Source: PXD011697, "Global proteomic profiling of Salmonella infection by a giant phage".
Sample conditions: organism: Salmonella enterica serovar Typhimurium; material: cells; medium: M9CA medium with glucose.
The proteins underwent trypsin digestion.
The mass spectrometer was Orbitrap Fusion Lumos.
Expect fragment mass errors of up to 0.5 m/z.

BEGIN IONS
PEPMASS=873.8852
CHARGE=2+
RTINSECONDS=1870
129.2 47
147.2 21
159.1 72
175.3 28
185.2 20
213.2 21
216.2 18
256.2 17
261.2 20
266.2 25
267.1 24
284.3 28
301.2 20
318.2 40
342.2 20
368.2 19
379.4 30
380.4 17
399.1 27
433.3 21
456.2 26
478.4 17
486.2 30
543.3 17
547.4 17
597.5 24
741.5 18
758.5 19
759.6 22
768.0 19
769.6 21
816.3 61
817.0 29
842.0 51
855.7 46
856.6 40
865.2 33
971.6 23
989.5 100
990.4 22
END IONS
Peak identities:
mz,ion
147.2,y1
261.2,y2
318.2,y3
433.3,y4
547.4,y6
989.5,y11
768.0,y16^2
816.3,y17^2
213.2,b2
399.1,b3
456.2,b4
543.3,b5
758.5,b7
129.2,y1-H2O
301.2,y3-NH3
741.5,b7-NH3
185.2,a2
971.6,y11-H2O or a10
865.2,p-H2O^2
159.1,immonium W
990.4,y11 M+1
Rank 1: DPWGSSKPGSNSGGN(deam)GNK
Reliability: very high, 98%
PTMs: deamidation on N15 | Molecular formula: C71H107N23O29 | Bond coverage: 11 of 17 | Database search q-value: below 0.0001 | Observed mass: 1745.756 Da